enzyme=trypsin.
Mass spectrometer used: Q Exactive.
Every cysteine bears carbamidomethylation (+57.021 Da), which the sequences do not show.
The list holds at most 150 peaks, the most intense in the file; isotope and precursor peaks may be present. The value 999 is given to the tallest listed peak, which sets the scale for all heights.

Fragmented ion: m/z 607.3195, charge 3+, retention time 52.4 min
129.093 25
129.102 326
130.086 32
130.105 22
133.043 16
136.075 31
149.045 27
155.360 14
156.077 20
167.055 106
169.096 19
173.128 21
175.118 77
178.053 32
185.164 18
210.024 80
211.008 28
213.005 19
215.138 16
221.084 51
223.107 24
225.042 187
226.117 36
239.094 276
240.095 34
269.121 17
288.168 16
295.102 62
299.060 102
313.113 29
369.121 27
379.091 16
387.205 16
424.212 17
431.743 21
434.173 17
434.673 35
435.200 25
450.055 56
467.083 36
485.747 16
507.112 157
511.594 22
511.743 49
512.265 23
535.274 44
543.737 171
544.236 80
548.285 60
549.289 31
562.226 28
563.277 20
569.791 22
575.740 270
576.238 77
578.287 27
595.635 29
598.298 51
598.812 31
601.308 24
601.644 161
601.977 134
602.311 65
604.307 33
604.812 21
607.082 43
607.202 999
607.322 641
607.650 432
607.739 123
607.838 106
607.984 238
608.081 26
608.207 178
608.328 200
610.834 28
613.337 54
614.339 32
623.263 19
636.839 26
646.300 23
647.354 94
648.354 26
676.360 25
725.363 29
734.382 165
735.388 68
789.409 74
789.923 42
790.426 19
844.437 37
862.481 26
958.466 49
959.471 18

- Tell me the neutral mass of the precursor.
  Result 1818.937 Da; calc: (m/z − 1.00728) × 3.

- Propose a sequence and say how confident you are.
  1. KRNVDSSGNKSVLMER 99%

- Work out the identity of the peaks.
  y1 (175.118) | y7²⁺ (431.743) | y3 (435.200) | b10-NH3²⁺ (535.274) | y4 (548.285) | y4+i (549.289) | b11-H2O²⁺ (578.287) | p-H2O³⁺ (601.308) | p-NH3³⁺ (601.644) | p-NH3³⁺+i (601.977) | p-NH3³⁺+2i (602.311) | y11²⁺ (604.307) | y11²⁺+i (604.812) | p³⁺ (607.322) | b5 (613.337) | b5+i (614.339) | b12²⁺ (636.839) | y5 (647.354) | y5+i (648.354) | y6 (734.382) | y6+i (735.388) | y7 (862.481) | b9 (958.466) | b9+i (959.471)